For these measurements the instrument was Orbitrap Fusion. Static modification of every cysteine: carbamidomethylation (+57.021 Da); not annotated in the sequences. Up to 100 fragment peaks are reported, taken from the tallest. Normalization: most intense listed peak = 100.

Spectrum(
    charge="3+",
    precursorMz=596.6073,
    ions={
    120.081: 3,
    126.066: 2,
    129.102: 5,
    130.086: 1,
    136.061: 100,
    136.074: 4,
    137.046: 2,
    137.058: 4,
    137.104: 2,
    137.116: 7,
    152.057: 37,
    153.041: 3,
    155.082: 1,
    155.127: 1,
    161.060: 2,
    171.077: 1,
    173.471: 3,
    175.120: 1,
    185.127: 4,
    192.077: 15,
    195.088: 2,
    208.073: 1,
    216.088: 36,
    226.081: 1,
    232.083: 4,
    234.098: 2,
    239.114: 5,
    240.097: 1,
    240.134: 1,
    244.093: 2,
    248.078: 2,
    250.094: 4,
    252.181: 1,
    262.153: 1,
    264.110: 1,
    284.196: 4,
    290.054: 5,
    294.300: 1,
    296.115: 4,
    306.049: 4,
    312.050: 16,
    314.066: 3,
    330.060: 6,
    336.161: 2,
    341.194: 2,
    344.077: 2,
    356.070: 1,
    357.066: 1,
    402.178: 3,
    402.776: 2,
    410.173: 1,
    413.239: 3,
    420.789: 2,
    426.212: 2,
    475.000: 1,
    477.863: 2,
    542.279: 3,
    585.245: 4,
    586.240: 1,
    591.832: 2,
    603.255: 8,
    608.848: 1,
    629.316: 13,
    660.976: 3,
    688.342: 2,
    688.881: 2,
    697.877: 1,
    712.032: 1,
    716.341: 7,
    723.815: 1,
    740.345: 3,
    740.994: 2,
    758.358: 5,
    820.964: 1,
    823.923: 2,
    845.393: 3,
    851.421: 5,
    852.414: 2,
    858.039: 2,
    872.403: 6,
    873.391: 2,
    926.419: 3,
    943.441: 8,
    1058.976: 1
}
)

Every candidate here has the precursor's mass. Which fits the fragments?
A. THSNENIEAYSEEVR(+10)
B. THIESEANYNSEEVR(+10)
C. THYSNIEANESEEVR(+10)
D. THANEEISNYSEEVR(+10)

The answer is C, THYSNIEANESEEVR(+10).

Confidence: 0.99
Annotation: imm(Y) (136.074); y1 (185.127); b2 (239.114); y2 (284.196); b3 (402.178); y3 (413.239); y4 (542.279); b5-H2O (585.245); b5-H2O isotope (586.240); b5 (603.255); y5 (629.316); a6 (688.342); b6 (716.341); y6-H2O (740.345); y6 (758.358); b7 (845.393); y7 (872.403); y7 isotope (873.391); y8-NH3 (926.419); y8 (943.441)